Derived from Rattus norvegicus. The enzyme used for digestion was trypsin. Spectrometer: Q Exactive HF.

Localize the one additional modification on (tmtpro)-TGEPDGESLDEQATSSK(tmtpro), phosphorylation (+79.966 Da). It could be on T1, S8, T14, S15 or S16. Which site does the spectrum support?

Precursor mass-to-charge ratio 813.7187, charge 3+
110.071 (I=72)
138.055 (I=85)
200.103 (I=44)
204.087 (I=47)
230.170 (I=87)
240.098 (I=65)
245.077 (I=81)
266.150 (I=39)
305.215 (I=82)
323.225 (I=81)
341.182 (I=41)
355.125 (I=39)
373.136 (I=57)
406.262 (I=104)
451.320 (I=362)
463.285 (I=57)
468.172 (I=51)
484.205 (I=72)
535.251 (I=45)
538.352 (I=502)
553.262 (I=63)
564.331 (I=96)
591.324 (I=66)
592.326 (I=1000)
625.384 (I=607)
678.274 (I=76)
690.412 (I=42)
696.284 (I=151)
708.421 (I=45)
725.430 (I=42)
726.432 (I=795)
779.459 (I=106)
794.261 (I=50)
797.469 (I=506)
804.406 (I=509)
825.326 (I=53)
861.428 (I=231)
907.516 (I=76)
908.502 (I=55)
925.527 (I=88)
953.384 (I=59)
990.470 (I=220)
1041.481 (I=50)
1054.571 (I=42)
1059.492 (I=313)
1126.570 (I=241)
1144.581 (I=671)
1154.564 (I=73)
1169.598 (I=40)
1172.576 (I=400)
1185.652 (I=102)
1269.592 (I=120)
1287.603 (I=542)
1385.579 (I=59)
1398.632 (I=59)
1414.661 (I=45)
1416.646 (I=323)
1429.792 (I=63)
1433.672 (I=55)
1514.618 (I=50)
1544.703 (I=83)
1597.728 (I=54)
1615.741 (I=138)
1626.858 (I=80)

y4 at 726.432, y5 at 797.469 and y6 at 925.527 can be explained by S8 but not by T14. Compatible with b3 at 592.326, b5 at 804.406 and b6 at 861.428: S8. Not compatible: T1. Checked against y3 at 625.384, y4 at 726.432 and y5 at 797.469: S8 fits, no fit for S15. The modification resides on S8; written in full, (tmtpro)-TGEPDGES(ph)LDEQATSSK(tmtpro).

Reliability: near certain, 99%
Labelled peaks: 451.320 y1; 538.352 y2; 625.384 y3; 726.432 y4; 797.469 y5; 925.527 y6; 1054.571 y7; 1169.598 y8; 406.262 b1; 463.285 b2; 592.326 b3; 804.406 b5; 861.428 b6; 990.470 b7; 1385.579 b10; 1514.618 b11; 708.421 y4-H2O; 779.459 y5-H2O; 907.516 y6-H2O; 908.502 y6-NH3; 1059.492 b8-H3PO4; 1172.576 b9-H3PO4; 1287.603 b10-H3PO4; 1416.646 b11-H3PO4; 1544.703 b12-H3PO4; 1615.741 b13-H3PO4; 564.331 a3; 200.103 internal QA; 245.077 internal DE; 355.125 internal DEQ-H2O; 373.136 internal DEQ; 305.215 whole tag